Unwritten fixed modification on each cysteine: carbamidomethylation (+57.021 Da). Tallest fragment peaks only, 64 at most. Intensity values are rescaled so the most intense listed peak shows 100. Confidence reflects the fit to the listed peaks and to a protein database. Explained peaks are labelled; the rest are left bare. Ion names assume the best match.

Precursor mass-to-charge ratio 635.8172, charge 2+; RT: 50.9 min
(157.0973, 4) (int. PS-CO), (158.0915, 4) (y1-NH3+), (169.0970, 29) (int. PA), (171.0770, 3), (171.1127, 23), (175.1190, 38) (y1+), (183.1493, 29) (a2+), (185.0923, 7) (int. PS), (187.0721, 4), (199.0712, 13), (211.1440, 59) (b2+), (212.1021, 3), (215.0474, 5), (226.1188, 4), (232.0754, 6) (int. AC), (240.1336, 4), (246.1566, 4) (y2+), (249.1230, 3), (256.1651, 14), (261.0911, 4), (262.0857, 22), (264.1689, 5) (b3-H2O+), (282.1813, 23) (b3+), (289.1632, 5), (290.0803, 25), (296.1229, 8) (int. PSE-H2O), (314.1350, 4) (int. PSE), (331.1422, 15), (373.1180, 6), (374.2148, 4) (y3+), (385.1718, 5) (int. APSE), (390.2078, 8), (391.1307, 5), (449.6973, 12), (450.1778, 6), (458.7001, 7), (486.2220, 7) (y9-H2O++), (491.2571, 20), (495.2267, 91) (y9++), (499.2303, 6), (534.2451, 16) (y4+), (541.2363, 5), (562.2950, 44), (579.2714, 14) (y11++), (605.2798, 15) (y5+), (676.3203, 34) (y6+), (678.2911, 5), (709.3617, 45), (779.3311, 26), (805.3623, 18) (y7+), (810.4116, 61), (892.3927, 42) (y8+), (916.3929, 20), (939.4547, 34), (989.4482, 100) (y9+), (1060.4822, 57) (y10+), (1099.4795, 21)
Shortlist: {"LPAPSEAACQAR": "90%"}
Modified residues: only the fixed ones | Monoisotopic mass: 1269.6136 Da | Precursor mass error: +4.9 ppm | Explained intensity: 57% | Cleavages seen: 11 of 11 | Protein's organism: Ruegeria pomeroyi | Measured neutral mass: 1269.620 Da | Residues whose order the peaks leave open: none
Likely co-fragmented peptide: VACETFATTNR (2+), giving b2+ 171.1127, y2+ 289.1632, b3+ 331.1422, y3+ 390.2078, y4+ 491.2571, y5+ 562.2950, y6+ 709.3617, y7+ 810.4116, y8+ 939.4547, y9+ 1099.4795

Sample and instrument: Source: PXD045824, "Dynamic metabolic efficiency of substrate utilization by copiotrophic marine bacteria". Species listed for the study: Alteromonas macleodii and Ruegeria pomeroyi DSS-3. The peptides come from proteins digested with trypsin. Acquired on Orbitrap Fusion.